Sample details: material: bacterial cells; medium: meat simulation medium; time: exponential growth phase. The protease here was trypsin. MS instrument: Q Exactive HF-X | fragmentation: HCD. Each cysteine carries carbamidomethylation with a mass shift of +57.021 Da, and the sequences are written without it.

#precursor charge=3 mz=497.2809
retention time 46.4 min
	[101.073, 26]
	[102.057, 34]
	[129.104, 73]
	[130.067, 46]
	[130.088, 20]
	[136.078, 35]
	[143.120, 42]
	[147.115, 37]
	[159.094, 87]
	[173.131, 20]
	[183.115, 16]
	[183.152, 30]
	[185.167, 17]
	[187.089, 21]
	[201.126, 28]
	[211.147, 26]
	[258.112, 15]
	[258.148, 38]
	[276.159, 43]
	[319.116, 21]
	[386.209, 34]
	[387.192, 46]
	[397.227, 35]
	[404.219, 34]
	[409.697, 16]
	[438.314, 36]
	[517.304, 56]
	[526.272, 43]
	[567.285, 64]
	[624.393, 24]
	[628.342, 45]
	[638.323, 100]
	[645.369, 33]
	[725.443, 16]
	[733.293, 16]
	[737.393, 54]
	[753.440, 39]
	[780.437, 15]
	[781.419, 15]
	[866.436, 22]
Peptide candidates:
#1 KVPIWEVAYQEK, 99%
Mass error: +15.6 ppm
Matched peaks: 147.115 [y1 +K] | 276.159 [y2 +E] | 404.219 [y3 +Q] | 567.285 [y4 +Y] | 638.323 [y5 +A] | 737.393 [y6 +V] | 866.436 [y7 +E] | 438.314 [b4] | 624.393 [b5 +W] | 753.440 [b6 +E] | 129.104 [y1-18] | 130.088 [y1-17] | 258.148 [y2-18] | 386.209 [y3-18] | 387.192 [y3-17] | 211.147 [b2-17] | 725.443 [a6] | 258.112 [internal QE] | 397.227 [internal PIW] | 526.272 [internal PIWE] | 101.073 [Q immonium] | 102.057 [E immonium] | 136.078 [Y immonium] | 159.094 [W immonium]